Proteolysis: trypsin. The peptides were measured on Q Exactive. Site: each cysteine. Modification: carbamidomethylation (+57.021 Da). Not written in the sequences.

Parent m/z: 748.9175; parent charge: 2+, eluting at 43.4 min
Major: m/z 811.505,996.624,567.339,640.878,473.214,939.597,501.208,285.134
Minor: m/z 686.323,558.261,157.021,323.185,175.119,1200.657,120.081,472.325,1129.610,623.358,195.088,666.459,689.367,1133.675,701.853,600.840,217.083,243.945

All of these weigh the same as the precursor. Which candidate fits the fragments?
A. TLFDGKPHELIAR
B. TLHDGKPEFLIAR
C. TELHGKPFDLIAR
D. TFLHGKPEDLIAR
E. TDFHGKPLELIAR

Final answer: E, TDFHGKPLELIAR. Per candidate, the matched b and y ions number 2 for A, 2 for B, 2 for C, 2 for D and 11 for E.

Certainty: firm, 99%
Assignments:
y1 +R 175.119
y4 +LIA 472.325
y7 +PLE 811.505
y8 +K 939.597
y9 +G 996.624
y10 +H 1133.675
y10²⁺ 567.339
y11²⁺ +F 640.878
b2 +TD 217.083
b4 +FH 501.208
b6 +GK 686.323
a4 473.214
internal HG 195.088
internal FH 285.134
internal HGK 323.185
immonium F 120.081